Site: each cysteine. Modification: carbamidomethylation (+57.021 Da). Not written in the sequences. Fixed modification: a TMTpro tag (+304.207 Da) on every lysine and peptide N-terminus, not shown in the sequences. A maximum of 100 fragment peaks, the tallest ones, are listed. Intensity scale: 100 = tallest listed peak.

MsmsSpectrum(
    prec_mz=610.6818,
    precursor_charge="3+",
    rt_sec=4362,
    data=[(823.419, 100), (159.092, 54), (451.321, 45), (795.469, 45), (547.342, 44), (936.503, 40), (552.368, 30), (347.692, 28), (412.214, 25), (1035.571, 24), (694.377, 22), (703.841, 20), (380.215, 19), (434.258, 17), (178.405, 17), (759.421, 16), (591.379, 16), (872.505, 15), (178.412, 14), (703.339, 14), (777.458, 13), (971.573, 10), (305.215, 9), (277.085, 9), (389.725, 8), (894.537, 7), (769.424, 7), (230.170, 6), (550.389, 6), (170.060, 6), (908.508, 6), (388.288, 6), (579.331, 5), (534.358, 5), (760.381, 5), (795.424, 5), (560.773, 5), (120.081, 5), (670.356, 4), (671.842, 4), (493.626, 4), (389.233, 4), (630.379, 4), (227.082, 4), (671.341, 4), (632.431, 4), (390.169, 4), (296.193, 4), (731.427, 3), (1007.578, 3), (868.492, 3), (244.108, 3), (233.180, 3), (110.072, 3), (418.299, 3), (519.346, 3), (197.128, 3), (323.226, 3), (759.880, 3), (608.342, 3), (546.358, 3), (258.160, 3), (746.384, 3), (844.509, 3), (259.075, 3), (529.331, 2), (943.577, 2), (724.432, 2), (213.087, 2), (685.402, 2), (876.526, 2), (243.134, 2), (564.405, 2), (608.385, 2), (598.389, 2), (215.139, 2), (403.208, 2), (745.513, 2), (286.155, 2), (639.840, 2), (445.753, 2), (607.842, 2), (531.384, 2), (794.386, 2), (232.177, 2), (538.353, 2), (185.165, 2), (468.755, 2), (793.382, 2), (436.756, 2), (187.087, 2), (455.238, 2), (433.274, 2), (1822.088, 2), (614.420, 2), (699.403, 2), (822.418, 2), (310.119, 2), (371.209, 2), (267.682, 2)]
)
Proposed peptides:
#1 ELM(+15.99)ELVWGTK [firm]
Mods: oxidation on M3; Elemental formula: C71[13C]14H138N14[15N]4O23S; Calculated mass: 1829.0254 Da; Precursor mass error: -1.0 ppm; Explained intensity: 66%; Backbone bonds with an ion: 8 of 9; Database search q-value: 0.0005; Taxon: Homo sapiens
Fragment annotation:
- imm(W), 159.092
- internal-EL-CO, 215.139
- internal-EL, 243.134
- internal-WG, 244.108
- internal-VW-CO, 258.160
- internal-M(+15.99)E-H2O, 259.075
- y2-H2O(2+), 267.682
- internal-M(+15.99)E, 277.085
- internal-VW, 286.155
- y3-H2O(2+), 296.193
- intact tag, 305.215
- y4-H2O(2+), 389.233
- y4-NH3(2+), 389.725
- internal-LM(+15.99)E, 390.169
- b1, 434.258
- y1, 451.321
- a2, 519.346
- b2-H2O, 529.331
- y2-H2O, 534.358
- b2, 547.342
- y2, 552.368
- y3-H2O, 591.379
- b3-CH4SO, 630.379
- b3, 694.377
- b4-CH4SO, 759.421
- y4-H2O, 777.458
- a4, 795.424
- y4, 795.469
- b4, 823.419
- b5-CH4SO, 872.505
- y5-H2O, 876.526
- y5, 894.537
- a5, 908.508
- b5, 936.503
- b6-CH4SO, 971.573
- a6, 1007.578
- b6, 1035.571

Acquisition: The biological source of the sample is Homo sapiens. Sample conditions: strain: HCT116; material: cell lysate; extract: soluble fraction after 48-58 °C heat gradient; multiplexed treatments: water control, O-acetyl-ADP-ribose, ADP-ribose, nicotinamide, NAD, AMP (1 mM each). The enzyme used for digestion was trypsin. Setup: Orbitrap Fusion Lumos, HCD.